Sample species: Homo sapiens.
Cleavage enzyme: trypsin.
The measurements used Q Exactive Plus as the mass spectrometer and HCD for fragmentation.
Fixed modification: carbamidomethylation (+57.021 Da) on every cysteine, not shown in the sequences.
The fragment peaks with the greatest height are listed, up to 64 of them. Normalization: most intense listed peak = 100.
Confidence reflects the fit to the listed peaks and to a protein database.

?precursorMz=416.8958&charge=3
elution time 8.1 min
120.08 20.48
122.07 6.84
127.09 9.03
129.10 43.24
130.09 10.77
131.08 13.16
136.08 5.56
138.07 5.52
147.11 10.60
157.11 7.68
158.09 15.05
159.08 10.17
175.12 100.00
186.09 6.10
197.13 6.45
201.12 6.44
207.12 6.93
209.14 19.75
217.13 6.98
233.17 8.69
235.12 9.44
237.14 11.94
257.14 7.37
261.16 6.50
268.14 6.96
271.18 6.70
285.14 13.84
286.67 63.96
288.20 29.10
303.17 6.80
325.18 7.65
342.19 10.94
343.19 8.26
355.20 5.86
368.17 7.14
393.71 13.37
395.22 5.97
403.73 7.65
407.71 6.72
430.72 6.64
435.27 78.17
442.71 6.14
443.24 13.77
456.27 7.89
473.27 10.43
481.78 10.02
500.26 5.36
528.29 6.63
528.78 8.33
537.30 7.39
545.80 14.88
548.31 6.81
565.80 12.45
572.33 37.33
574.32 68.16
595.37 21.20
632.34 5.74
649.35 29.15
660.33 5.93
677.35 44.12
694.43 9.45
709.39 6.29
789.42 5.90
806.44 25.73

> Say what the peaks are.
120.08: imm(F) | 131.08: a2 | 157.11: y1-H2O | 158.09: y1-NH3 | 159.08: b2 | 175.12: y1 | 186.09: GQ internal | 207.12: PH-CO internal | 233.17: FL-CO internal | 235.12: PH internal | 257.14: HF-CO internal | 261.16: FL internal | 271.18: y2-NH3 | 285.14: HF internal | 286.67: y4++ | 288.20: y2 | 342.19: GQR internal | 355.20: y5++ | 395.22: y6-NH3++ | 403.73: y6++ | 407.71: b7++ | 435.27: y3 | 443.24: b4 | 473.27: y7-NH3++ | 481.78: y7++ | 528.78: b9-H2O++ | 537.30: y8-NH3++ | 545.80: y8++ | 565.80: y9-NH3++ | 572.33: y4 | 574.32: y9++ | 632.34: PHHFL internal | 649.35: a6 | 660.33: b6-NH3 | 677.35: b6 | 709.39: y5 | 789.42: y6-NH3 | 806.44: y6

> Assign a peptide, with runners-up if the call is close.
TGQRPHHFLR
Assignment confidence: near certain, 99%

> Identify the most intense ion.
m/z 175.12 is identified as y1, representing the last residue (R), charge 1+.

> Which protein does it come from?
Tryptophan--tRNA ligase, cytoplasmic (WARS1, P23381), residues 124 to 133.